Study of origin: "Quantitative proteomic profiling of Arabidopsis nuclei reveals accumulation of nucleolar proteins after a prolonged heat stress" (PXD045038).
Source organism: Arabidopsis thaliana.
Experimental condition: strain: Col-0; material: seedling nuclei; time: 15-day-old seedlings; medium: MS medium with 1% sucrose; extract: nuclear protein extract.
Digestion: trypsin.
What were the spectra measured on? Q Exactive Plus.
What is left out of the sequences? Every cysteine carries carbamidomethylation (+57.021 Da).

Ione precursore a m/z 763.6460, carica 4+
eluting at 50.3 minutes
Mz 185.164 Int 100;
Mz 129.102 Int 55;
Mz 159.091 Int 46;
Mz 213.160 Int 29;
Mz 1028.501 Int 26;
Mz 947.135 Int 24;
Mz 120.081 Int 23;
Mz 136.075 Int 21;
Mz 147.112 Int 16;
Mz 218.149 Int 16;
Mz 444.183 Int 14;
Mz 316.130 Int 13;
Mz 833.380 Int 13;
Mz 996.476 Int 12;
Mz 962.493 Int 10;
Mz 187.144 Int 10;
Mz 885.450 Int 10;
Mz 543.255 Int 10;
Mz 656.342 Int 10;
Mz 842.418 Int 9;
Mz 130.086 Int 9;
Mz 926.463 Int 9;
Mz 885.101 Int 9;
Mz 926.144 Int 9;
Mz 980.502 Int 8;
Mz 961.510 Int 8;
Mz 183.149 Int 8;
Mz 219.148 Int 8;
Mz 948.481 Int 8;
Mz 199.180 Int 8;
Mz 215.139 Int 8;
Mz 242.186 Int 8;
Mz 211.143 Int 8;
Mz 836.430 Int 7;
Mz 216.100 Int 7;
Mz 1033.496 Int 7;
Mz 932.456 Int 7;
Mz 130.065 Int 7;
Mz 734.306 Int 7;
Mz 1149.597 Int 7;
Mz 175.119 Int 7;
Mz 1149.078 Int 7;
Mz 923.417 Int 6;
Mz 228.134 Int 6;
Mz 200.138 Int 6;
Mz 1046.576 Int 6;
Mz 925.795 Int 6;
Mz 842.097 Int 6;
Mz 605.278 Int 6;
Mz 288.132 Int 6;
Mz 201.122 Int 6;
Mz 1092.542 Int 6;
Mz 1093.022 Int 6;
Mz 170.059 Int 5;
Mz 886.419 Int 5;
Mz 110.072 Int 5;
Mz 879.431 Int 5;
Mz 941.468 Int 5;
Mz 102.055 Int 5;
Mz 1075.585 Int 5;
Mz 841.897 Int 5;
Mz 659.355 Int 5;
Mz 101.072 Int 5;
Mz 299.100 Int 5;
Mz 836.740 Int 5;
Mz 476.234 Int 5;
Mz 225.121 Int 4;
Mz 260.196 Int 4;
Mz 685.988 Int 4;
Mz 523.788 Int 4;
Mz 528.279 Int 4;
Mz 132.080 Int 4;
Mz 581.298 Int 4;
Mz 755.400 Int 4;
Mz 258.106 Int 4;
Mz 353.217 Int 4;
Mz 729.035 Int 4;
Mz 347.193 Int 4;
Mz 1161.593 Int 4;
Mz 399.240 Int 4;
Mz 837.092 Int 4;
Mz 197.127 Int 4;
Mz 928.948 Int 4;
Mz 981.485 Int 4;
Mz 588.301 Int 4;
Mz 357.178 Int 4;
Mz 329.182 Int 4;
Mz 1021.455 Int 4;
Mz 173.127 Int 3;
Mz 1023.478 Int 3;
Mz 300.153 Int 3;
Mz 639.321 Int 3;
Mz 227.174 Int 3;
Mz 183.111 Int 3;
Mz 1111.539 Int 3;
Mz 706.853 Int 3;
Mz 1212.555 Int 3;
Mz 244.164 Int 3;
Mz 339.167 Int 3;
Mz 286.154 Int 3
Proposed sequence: LVWEQVLKPLYGM(+15.99)TTDKTVVEEEEAK
Match confidence: near certain, 99%
Chemical formula: C137H219N31O45S
Calculated mass: 3050.5522 Da
Precursor error: +0.9 ppm
Backbone bonds with an ion: 19 of 25
Measured neutral mass: 3050.555 Da
Ions assigned:
101.07  immonium Q
102.06  immonium E
129.10  y(1)-H2O+
130.09  y(1)-NH3+
136.08  immonium Y
147.11  y(1)+
159.09  immonium W
183.15  internal-PL-CO
185.16  a(2)+
200.14  y(2)-H2O+
201.12  y(2)-NH3+
211.14  internal-PL
213.16  b(2)+
218.15  y(2)+
228.13  internal-QV
242.19  internal-LK
258.11  internal-EQ
286.15  internal-VW
288.13  internal-WE-CO
316.13  internal-WE
329.18  y(3)-H2O+
339.17  internal-EQV-H2O
347.19  y(3)+
357.18  internal-EQV
399.24  b(3)+
444.18  internal-WEQ
476.23  y(4)+
528.28  b(4)+
543.26  internal-VWEQ
581.30  y(10)++
605.28  y(5)+
639.32  b(5)-NH3+
656.34  b(5)+
685.99  y(18)+++
734.31  y(6)+
755.40  b(6)+
833.38  y(7)+
841.90  y(15)++
842.10  y(22)+++
885.10  y(23)+++
923.42  y(16)++
932.46  y(8)+
947.14  y(24)+++
1028.50  y(18)++
1033.50  y(9)+
1092.54  y(19)++
1149.08  y(20)++
1161.59  y(10)+